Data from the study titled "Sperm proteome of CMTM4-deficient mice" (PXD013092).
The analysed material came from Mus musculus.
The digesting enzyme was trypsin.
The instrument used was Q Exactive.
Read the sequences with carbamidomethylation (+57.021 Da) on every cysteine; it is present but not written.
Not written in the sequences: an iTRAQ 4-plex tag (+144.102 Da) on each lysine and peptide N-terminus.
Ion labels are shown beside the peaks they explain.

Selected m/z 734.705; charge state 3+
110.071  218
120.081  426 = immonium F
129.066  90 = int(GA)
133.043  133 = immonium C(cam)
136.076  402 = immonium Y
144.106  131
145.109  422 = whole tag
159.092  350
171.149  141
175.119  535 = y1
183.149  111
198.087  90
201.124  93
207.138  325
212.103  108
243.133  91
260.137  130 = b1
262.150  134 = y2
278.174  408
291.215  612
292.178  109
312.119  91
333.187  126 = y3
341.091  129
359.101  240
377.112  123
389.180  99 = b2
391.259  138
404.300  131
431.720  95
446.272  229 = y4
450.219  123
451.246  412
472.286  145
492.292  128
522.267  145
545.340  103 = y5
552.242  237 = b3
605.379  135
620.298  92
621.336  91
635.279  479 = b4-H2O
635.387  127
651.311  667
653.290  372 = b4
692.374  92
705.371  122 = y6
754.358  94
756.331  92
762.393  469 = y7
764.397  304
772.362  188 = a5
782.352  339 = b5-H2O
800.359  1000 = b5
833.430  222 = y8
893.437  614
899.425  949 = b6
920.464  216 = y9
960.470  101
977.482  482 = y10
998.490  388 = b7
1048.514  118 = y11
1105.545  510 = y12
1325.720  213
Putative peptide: DEYTFVVVGAGSAGCVLASR 99%
Mods: only the fixed ones; Chemical formula: C93[13C]3H152N25[15N]O31S; Calculated monoisotopic mass: 2201.0909 Da; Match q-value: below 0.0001; Taxon: Mus musculus